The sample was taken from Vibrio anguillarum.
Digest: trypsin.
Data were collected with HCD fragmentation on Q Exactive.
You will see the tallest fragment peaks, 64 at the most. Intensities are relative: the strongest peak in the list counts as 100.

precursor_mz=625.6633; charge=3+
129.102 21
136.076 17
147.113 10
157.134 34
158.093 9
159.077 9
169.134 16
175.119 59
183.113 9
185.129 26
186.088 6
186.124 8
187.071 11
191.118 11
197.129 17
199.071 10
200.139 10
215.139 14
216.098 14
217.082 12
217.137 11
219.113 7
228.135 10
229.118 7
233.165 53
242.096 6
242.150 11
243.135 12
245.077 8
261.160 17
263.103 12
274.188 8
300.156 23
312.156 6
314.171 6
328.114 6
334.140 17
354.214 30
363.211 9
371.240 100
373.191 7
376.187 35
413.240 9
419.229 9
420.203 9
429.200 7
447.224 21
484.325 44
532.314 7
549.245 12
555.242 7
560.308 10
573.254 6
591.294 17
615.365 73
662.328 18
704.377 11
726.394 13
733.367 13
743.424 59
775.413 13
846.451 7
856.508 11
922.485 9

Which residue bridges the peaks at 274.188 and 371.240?
That is a gap of 97.052, so it matches proline (P) (residue mass 97.053).

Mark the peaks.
[(175.119, "y1+ +R"), (274.188, "y2+ +V"), (371.240, "y3+ +P"), (186.124, "y3++"), (484.325, "y4+ +I"), (615.365, "y5+ +M"), (743.424, "y6+ +Q"), (856.508, "y7+ +I"), (261.160, "b2+ +LF"), (376.187, "b3+ +D"), (447.224, "b4+ +A"), (560.308, "b5+ +I"), (158.093, "y1-NH3+"), (354.214, "y3-NH3+"), (726.394, "y6-NH3+"), (233.165, "a2+"), (419.229, "a4+"), (532.314, "a5+"), (157.134, "internal AI-CO"), (159.077, "internal DA-CO"), (169.134, "internal PV-CO"), (185.129, "internal AI"), (187.071, "internal DA"), (197.129, "internal PV"), (199.071, "internal DT-H2O"), (200.139, "internal NI-CO"), (215.139, "internal IE-CO"), (216.098, "internal TN"), (217.082, "internal DT"), (228.135, "internal NI"), (242.150, "internal IQ"), (243.135, "internal IE"), (245.077, "internal ED"), (263.103, "internal FD"), (300.156, "internal DAI"), (314.171, "internal AIE"), (334.140, "internal FDA"), (373.191, "internal IQM"), (429.200, "internal DAIE")]

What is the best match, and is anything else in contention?
LFDAIEDTNIQMIPVR (99%)

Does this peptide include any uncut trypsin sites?
There are none.